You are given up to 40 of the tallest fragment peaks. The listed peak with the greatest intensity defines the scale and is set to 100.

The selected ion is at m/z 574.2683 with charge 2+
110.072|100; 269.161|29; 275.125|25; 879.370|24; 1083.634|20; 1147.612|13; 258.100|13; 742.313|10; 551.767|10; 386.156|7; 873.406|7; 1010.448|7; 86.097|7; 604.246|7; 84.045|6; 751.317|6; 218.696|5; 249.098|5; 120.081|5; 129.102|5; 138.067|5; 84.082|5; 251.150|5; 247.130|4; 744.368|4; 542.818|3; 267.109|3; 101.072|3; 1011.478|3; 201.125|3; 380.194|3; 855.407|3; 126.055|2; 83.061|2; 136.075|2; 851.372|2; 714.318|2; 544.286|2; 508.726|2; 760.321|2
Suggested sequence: HHEAEFQHL, 99%
Calculated monoisotopic mass: 1146.5207 Da; Error: +1.2 ppm; Share of listed intensity explained: 69%; From protein: NBAS subunit of NRZ tethering complex (NBAS, A2RRP1); Protein positions: 2168-2176; Precursor neutral mass: 1146.522 Da; Residues whose order the peaks leave open: A4-E5
Interpreted peaks: 84.045 is imm(E-H2O), 86.097 is imm(L/I), 101.072 is imm(Q), 110.072 is imm(H), 120.081 is imm(F), 247.130 is a2, 249.098 is int. HE-H2O, 251.150 is y2-H2O, 267.109 is int. HE, 269.161 is y2, 275.125 is b2, 380.194 is y3-NH3, 386.156 is b3-H2O, 508.726 is b8²⁺, 544.286 is y4, 604.246 is b5, 744.368 is y6, 751.317 is b6, 855.407 is y7-H2O, 873.406 is y7, 879.370 is b7

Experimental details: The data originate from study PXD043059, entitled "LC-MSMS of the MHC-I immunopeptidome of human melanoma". The material is from Homo sapiens. The sample: extract: MHC class I immunoprecipitated peptides. Enzyme: none (no digestion step). The peptides were measured on orbitrap.